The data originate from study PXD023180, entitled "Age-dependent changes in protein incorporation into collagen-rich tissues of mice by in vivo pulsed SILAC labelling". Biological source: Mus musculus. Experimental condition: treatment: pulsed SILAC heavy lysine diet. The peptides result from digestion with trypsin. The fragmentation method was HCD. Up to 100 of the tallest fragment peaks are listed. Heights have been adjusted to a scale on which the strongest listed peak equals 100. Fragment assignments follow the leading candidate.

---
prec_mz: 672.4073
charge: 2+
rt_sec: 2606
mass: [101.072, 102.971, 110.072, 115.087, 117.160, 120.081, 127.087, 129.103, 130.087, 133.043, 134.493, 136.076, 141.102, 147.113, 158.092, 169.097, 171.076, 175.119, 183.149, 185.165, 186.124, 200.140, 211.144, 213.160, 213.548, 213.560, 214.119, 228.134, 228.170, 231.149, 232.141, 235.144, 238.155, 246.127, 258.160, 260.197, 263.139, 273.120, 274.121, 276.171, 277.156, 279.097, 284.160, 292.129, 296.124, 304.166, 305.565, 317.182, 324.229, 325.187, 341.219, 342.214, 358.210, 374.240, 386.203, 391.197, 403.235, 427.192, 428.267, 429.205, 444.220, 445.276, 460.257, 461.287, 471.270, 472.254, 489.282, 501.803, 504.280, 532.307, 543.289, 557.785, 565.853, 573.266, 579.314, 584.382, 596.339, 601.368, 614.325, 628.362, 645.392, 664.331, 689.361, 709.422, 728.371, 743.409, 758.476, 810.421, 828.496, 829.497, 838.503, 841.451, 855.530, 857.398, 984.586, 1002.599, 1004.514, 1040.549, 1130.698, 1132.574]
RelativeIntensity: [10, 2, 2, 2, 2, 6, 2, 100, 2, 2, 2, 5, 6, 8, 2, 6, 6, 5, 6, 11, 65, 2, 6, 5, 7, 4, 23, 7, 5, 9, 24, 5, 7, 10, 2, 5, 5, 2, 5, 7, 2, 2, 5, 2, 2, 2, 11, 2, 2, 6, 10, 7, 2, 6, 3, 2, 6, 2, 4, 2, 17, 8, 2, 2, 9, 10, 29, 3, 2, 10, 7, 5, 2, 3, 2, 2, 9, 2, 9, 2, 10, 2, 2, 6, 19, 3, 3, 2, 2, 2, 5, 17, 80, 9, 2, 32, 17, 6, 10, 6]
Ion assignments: y1+ at 147.113; y2+ at 260.197; y3+ at 374.240; y4+ at 445.276; y5+ at 532.307; y6+ at 645.392; y7+ at 758.476; y8+ at 855.530; y8++ at 428.267; y9+ at 1002.599; y9++ at 501.803; y10+ at 1130.698; y10++ at 565.853; b2+ at 214.119; b3+ at 342.214; b4+ at 489.282; y1-H2O+ at 129.103; y1-NH3+ at 130.087; y6-NH3+ at 628.362; y8-NH3+ at 838.503; y9-H2O+ at 984.586; b3-NH3+ at 325.187; b4-H2O+ at 471.270; b4-NH3+ at 472.254; a2+ at 186.124; a4+ at 461.287; internal PI-CO at 183.149; internal NI-CO at 200.140; internal PI at 211.144; internal NI at 228.134; internal VK at 228.170; internal SAN at 273.120; internal KF at 276.171; internal PIL at 324.229; internal FPI at 358.210; internal LSAN at 386.203; internal PILSAN at 596.339; immonium F at 120.081
Sequence: NVKFPILSANIK
Probability: 99%
Mods: none
Monoisotopic mass: 1342.7973 Da
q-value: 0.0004